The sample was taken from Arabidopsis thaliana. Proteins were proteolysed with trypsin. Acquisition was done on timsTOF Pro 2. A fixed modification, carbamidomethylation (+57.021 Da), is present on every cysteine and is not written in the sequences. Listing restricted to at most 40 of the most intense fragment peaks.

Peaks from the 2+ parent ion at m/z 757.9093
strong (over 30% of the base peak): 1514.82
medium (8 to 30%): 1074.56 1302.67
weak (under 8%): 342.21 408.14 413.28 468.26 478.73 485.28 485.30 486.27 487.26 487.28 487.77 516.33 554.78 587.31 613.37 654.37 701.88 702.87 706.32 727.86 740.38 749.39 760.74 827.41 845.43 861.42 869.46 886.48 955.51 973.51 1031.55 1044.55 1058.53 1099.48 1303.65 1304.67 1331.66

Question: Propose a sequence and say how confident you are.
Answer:
#1 IVEVTSESGKPVNR - 99%

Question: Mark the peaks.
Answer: 1514.82 -> parent | 1302.67 -> y12 | 1074.56 -> y10 | 973.51 -> y9 | 342.21 -> b3 | 587.31 -> y11 2+ | 740.38 -> b7-H2O | 485.28 -> y4 | 886.48 -> y8 | 827.41 -> b8-H2O | 749.39 -> parent-NH3 2+ | 869.46 -> y8-NH3 | 487.26 -> y9 2+ | 613.37 -> y5 | 845.43 -> b8 | 468.26 -> y4-NH3 | 955.51 -> y9-H2O